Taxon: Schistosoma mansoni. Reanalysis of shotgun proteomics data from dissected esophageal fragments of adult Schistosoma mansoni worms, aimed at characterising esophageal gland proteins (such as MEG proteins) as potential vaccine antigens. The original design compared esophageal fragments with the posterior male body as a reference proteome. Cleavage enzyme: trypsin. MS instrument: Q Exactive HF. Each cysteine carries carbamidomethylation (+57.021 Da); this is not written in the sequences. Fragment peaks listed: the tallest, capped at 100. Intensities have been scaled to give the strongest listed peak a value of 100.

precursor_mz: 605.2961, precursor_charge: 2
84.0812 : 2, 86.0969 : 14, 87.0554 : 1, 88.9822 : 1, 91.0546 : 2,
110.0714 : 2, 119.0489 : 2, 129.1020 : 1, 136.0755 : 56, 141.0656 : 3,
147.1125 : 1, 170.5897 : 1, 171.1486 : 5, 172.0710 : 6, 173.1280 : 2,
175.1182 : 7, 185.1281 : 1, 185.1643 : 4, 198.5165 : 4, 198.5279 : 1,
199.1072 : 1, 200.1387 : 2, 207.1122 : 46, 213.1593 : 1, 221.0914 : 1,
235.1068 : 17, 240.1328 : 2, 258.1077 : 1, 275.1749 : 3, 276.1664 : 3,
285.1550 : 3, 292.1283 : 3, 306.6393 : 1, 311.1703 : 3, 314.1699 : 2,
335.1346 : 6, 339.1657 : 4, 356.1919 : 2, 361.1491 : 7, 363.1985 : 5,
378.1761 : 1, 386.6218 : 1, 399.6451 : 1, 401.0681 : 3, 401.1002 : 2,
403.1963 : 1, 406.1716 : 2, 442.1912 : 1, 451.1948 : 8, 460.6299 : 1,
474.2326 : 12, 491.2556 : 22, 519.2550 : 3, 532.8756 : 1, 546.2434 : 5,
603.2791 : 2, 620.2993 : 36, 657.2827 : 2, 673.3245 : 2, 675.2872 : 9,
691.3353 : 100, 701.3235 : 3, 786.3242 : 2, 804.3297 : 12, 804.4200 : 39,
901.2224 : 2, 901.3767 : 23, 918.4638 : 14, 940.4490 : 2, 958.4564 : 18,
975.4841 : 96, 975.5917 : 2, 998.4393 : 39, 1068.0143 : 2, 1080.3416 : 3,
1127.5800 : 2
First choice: AYGNLAEQSTR [99%]
Modified residues: none; Calculated monoisotopic mass: 1208.5786 Da; Mass error: -0.8 ppm; Explained intensity: 74%; Backbone bonds with an ion: 9 of 10; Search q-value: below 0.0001; Residues whose order the peaks leave open: A1-Y2
Peaks accounted for: 691.3353 [y6] | 975.4841 [y9] | 136.0755 [immonium Y] | 207.1122 [a2] | 804.4200 [y7] | 620.2993 [y5] | 491.2556 [y4] | 958.4564 [y9-NH3] | 235.1068 [b2] | 918.4638 [y8] | 86.0969 [immonium L/I] | 474.2326 [y4-NH3] | 175.1182 [y1] | 335.1346 [internal-YGN] | 172.0710 [internal-GN] | 363.1985 [y3] | 701.3235 [b7-H2O] | 519.2550 [b5] | 292.1283 [b3] | 285.1550 [internal-GNL] | 276.1664 [y2] | 356.1919 [internal-GNLA] | 314.1699 [internal-LAE] | 673.3245 [y6-H2O] | 406.1716 [b4] | 378.1761 [a4] | 221.0914 [internal-YG] | 185.1281 [internal-LA] | 258.1077 [internal-EQ] | 87.0554 [immonium N]
Apparently also in the isolation window: VIPPEEGGCPR, charge 2, m/z 605.80; its peaks: 213.1593 [b2] | 546.2434 [y5] | 675.2872 [y6] | 804.3297 [y7] | 901.3767 [y8] | 998.4393 [y9]